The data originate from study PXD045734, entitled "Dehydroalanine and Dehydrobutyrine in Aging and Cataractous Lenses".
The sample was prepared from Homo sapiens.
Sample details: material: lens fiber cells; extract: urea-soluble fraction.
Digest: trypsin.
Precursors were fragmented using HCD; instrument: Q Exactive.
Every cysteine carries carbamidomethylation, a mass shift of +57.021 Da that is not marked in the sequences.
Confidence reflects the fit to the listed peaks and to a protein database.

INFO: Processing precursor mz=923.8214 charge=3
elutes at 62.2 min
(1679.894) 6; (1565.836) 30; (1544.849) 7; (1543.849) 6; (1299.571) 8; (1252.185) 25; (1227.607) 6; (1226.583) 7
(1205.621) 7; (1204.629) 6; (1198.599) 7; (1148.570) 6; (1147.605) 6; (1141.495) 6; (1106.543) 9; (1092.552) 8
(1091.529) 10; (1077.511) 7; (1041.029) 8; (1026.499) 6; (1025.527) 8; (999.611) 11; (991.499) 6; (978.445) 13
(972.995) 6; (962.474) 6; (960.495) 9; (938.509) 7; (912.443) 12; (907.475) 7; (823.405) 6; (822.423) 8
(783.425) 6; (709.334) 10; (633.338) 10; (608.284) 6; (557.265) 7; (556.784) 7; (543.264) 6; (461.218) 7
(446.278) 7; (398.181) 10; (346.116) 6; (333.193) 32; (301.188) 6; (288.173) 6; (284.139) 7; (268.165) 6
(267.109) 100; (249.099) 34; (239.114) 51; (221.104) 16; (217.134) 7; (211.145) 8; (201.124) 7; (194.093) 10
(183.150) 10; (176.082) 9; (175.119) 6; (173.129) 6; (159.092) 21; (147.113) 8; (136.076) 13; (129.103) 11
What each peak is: -
Interpretation: unidentified
Neutral mass: 2768.442 Da